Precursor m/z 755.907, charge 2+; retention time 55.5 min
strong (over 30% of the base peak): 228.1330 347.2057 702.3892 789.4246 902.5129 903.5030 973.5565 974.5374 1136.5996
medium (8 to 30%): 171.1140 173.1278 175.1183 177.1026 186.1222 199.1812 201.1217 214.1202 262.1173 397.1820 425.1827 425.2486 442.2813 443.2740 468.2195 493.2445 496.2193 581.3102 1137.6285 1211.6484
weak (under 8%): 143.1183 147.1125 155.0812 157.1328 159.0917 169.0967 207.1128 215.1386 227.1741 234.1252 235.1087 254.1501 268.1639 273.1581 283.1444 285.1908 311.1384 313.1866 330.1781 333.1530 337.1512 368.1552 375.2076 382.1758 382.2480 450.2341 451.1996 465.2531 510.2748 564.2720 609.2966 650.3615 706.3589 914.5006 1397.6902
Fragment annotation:
* 175.1183 = y_1+ +R
* 442.2813 = y_4+ +PGL
* 702.3892 = y_6+ +PY
* 789.4246 = y_7+ +S
* 902.5129 = y_8+ +L
* 973.5565 = y_9+ +A
* 1136.5996 = y_10+ +Y
* 171.1140 = b_2+ +IG
* 228.1330 = b_3+ +G
* 375.2076 = b_4+ +F
* 609.2966 = b_6+ +YA
* 425.2486 = y_4-NH3+
* 143.1183 = a_2+
* 347.2057 = a_4+
* 581.3102 = a_6+
* 155.0812 = internal PG
* 173.1278 = internal LS-CO
* 201.1217 = internal LS
* 207.1128 = internal YA-CO
* 235.1087 = internal YA
* 262.1173 = internal GGF
* 268.1639 = internal PGL
* 283.1444 = internal FY-CO
* 311.1384 = internal FY
* 382.1758 = internal FYA
* 425.1827 = internal GGFY
Proposed peptides:
* IGGFYALSPYPGLR [99%]
Mods: none | Bonds covered: 9 of 13 | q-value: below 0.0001 | Organism: Homo sapiens

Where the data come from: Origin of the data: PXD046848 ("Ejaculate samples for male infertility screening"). Sample origin: Homo sapiens. Recorded for this sample: material: whole ejaculate; clinical group: healthy normozoospermic fertile. The protease used was trypsin. Spectrometer: Q Exactive HF.